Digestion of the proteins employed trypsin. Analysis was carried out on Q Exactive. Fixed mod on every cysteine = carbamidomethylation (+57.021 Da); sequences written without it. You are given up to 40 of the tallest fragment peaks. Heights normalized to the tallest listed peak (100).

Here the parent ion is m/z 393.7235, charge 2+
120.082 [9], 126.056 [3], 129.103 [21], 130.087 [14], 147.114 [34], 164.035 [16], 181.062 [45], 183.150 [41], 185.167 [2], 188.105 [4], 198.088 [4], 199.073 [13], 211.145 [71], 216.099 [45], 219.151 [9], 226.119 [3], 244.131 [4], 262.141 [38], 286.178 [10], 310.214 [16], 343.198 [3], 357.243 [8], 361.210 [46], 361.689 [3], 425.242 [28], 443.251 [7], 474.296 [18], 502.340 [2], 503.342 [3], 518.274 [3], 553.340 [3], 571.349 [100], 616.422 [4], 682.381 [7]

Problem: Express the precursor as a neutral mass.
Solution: 785.432 Da. Working: subtract the proton mass 1.00728 from the m/z, then multiply by 2.

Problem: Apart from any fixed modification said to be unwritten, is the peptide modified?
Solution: Negative.

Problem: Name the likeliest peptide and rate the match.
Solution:
1. SQPLVDK: near certain

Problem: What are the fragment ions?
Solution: 147.11 (y1) | 262.14 (y2) | 361.21 (y3) | 474.30 (y4) | 571.35 (y5) | 286.18 (y5²⁺) | 216.10 (b2) | 129.10 (y1-H2O) | 130.09 (y1-NH3) | 244.13 (y2-H2O) | 343.20 (y3-H2O) | 553.34 (y5-H2O) | 682.38 (y6-NH3) | 198.09 (b2-H2O) | 199.07 (b2-NH3) | 188.11 (a2) | 183.15 (int(PL-CO)) | 211.15 (int(PL)) | 226.12 (int(QP)) | 310.21 (int(PLV)) | 425.24 (int(PLVD))

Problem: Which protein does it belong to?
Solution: Monodehydroascorbate reductase, chloroplastic/mitochondrial (MDAR5, P92947), residues 465 to 471; number of other genes with the same peptide: 3.

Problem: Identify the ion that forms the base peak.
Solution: m/z 571.349 is y5: the last 5 residues (PLVDK), charge 1+.

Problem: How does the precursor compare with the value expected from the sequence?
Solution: From the calculated m/z, 393.7214, an error of +5.2 ppm follows.